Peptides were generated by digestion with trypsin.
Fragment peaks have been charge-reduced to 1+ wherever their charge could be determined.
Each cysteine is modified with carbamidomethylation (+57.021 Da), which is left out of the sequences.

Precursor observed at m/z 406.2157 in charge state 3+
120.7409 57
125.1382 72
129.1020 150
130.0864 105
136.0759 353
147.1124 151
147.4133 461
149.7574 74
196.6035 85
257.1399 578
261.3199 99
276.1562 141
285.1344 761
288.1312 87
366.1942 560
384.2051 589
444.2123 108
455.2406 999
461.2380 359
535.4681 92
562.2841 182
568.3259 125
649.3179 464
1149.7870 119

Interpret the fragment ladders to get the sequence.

Precursor m/z = 406.2157, charge = 3+, neutral mass = 1215.625 Da.

y series, C-terminal end first, starting from the mass of water plus a proton (19.018):
y1 147.1124: +128.0946 = K
y2 276.1562: +129.0438 = E
y4 461.2380: +185.0818 = maybe A + N, or G + Q; order not shown
y5 562.2841: +101.0461 = T
y6 649.3179: +87.0338 = S
Step from the final y ion to the whole peptide (MH+): 567.31 = a gap, not read here

From the N-terminus, the b series, with one proton (1.007) as its origin:
b2 285.1344: +284.1271 = maybe F + H; order not shown
b3 384.2051: +99.0707 = V
b4 455.2406: +71.0355 = A
b5 568.3259: +113.0853 = L/I

Combined: (284.1271 Da)VALST(185.0818 Da)EK. These steps give only the mass of each gap. Read L as L or I.

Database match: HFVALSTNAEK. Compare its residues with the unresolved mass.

HF accounts for the 284.1271 gap (calc. 284.127).
NA accounts for the 185.0818 gap (calc. 185.080).
Whole peptide: calculated 1215.625 Da, measured 1215.625.

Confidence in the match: 0.99
Ions assigned: 147.1124 is y1 | 276.1562 is y2 | 461.2380 is y4 | 562.2841 is y5 | 649.3179 is y6 | 285.1344 is b2 | 384.2051 is b3 | 455.2406 is b4 | 568.3259 is b5 | 129.1020 is y1-H2O | 130.0864 is y1-NH3 | 444.2123 is y4-NH3 | 366.1942 is b3-H2O | 257.1399 is a2